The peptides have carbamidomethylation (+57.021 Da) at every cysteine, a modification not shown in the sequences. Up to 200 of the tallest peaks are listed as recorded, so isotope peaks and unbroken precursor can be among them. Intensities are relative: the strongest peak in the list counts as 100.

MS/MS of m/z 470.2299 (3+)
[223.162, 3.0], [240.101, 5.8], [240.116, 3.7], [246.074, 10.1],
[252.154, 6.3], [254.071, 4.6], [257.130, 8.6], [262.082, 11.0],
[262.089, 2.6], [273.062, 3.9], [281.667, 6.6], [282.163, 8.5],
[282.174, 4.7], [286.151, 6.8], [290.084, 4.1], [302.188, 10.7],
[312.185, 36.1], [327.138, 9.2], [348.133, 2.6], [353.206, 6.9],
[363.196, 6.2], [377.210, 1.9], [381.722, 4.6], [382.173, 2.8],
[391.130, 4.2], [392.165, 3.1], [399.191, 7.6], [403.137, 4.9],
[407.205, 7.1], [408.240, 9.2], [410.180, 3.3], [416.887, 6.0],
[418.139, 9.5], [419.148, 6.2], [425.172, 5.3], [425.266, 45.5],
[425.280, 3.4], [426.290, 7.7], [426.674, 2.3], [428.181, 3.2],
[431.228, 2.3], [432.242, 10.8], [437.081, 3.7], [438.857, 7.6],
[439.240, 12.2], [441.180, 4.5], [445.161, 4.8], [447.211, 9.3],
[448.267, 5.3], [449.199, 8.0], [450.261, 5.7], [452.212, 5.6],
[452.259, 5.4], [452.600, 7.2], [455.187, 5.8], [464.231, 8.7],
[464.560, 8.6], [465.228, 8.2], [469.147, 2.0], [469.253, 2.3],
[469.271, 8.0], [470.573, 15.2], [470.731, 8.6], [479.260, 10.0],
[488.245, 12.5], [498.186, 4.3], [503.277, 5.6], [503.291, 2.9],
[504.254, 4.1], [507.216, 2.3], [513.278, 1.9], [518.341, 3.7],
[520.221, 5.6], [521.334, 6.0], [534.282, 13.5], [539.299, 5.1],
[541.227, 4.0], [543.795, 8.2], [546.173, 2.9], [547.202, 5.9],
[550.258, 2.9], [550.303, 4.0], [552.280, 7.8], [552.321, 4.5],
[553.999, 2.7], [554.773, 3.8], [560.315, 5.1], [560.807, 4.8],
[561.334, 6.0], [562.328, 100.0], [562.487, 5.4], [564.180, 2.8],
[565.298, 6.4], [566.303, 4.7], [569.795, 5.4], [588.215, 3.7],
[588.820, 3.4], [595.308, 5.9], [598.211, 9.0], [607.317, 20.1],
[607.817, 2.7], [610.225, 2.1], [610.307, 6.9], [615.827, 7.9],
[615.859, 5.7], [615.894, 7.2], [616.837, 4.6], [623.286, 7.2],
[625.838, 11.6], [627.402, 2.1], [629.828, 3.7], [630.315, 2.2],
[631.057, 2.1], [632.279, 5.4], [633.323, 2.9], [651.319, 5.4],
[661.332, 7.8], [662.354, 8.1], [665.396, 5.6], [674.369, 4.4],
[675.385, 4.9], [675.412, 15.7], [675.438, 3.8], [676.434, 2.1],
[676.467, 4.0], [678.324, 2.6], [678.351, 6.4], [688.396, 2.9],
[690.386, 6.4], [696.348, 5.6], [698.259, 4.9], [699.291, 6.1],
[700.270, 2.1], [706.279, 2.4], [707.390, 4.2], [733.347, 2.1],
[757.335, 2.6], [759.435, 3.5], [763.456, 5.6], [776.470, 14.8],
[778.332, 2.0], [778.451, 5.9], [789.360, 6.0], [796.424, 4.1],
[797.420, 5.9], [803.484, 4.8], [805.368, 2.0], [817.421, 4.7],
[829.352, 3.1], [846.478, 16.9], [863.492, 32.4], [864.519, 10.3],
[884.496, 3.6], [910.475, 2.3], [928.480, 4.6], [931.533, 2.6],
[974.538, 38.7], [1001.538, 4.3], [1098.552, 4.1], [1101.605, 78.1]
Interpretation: CEQQSTIHLHR
Confidence: 0.99
Elemental formula: C57H93N21O19S
Calculated mass: 1407.6677 Da
Error: +0.1 ppm
Bonds covered: 7 of 10
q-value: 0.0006
Termini: one end was not made by the enzyme
Order not fixed by the main ion series: S5-T6, L9-R11
Peaks accounted for:
425.27: y3
562.33: y4
281.67: y4²⁺
675.41: y5
863.49: y7
560.32: y9²⁺
416.89: y10³⁺
290.08: b2
418.14: b3
408.24: y3-NH3
759.44: y6-NH3
1101.61: y9-H2O
615.83: y10-H2O²⁺
829.35: b7-H2O
262.09: a2
464.23: parent-H2O³⁺
464.56: parent-NH3³⁺

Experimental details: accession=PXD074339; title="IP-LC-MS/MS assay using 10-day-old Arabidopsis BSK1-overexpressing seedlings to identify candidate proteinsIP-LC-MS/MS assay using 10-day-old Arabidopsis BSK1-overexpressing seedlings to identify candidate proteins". In terms of species, the sample is from Arabidopsis thaliana. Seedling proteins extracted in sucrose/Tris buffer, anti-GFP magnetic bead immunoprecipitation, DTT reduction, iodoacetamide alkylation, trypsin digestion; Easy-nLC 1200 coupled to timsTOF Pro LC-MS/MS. Conditions of this sample: material: seedlings; time: 10 days; extract: anti-GFP immunoprecipitation. The digest was prepared with trypsin. Fragmentation by CID; spectra measured on timsTOF Pro.